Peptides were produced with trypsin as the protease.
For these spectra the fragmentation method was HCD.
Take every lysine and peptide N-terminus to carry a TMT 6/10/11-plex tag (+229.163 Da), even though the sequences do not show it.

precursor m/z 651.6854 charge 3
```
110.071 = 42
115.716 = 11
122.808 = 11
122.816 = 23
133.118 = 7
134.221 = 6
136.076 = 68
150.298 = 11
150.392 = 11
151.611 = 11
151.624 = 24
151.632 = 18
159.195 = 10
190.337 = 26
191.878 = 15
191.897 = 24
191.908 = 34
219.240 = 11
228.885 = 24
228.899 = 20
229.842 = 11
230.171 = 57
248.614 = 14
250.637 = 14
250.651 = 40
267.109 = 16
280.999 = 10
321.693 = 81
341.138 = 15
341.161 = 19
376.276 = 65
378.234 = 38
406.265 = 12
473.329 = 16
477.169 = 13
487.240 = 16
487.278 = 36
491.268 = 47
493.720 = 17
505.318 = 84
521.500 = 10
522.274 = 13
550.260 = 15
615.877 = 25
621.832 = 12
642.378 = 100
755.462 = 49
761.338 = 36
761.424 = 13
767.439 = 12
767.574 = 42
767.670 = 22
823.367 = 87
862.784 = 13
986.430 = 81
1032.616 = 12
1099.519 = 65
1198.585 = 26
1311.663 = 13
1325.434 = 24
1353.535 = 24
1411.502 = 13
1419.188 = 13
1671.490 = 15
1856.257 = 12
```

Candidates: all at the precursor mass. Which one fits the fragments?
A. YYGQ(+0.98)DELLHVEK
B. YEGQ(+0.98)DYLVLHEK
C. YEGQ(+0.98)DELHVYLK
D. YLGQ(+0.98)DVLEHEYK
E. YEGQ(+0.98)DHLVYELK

Candidate B: YEGQ(+0.98)DYLVLHEK. Matching b and y ions: 4 for A, 12 for B, 3 for C, 1 for D and 3 for E.

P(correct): 0.95
Matched peaks: 376.276 (y1), 505.318 (y2), 642.378 (y3), 321.693 (y3++), 755.462 (y4), 378.234 (y4++), 522.274 (b2), 823.367 (b5), 986.430 (b6), 1099.519 (b7), 1198.585 (b8), 1311.663 (b9), 267.109 (internal HE), 110.071 (Imm-H), 136.076 (Imm-Y), 230.171 (intact tag)